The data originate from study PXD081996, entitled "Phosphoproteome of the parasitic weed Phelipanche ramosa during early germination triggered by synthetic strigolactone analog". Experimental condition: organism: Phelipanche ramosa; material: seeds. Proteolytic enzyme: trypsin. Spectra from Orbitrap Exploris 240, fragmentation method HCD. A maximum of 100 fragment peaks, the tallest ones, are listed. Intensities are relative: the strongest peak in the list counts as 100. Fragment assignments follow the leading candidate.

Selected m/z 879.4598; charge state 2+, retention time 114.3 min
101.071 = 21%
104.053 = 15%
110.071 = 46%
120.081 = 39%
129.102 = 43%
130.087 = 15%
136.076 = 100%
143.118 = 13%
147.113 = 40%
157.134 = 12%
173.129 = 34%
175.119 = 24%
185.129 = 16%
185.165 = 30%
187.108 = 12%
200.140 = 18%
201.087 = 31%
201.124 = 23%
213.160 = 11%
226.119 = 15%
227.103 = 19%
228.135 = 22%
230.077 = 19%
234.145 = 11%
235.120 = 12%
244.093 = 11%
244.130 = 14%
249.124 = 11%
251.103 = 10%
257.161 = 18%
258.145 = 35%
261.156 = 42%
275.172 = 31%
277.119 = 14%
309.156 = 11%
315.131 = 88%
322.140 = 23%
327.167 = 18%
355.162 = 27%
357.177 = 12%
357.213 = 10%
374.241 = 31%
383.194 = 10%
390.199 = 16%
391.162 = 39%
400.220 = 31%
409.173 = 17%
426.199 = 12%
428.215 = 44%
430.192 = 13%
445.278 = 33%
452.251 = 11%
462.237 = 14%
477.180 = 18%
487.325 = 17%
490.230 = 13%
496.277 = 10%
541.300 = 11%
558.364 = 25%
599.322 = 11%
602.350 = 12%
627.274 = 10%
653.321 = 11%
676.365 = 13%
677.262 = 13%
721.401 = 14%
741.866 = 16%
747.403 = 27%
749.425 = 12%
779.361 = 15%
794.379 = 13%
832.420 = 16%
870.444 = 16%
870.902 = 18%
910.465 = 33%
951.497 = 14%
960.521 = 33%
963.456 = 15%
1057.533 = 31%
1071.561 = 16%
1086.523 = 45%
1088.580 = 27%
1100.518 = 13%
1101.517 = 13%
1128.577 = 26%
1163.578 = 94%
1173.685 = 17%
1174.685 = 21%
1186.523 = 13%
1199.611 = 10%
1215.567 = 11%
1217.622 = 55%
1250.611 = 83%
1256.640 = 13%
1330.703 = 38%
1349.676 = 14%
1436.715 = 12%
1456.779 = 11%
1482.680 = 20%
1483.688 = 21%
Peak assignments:
- 101.071: immonium Q
- 104.053: immonium M
- 129.102: y(1)-H2O
- 130.087: y(1)-NH3
- 147.113: y(1)
- 201.087: b(2)
- 244.130: y(2)-NH3
- 261.156: y(2)
- 315.131: b(3)
- 357.177: ENL internal
- 357.213: y(3)-NH3
- 374.241: y(3)
- 400.220: a(4)
- 428.215: b(4)
- 445.278: y(4)
- 452.251: y(8)(2+)
- 541.300: b(5)
- 558.364: y(5)
- 653.321: b(6)-NH3
- 960.521: y(9)
- 1071.561: y(10)-NH3
- 1088.580: y(10)
- 1199.611: y(11)-H2O
- 1217.622: y(11)
- 1330.703: y(12)
Call: AENLLEQGDMVLAINK
Probability: 99%
Other contenders: -
Mods: none
Elemental formula: C75H128N20O26S
Monoisotopic mass: 1756.9029 Da
Error: +1.2 ppm
Explained intensity: 31%
Order not fixed by the main ion series: A1-E2, D9-V11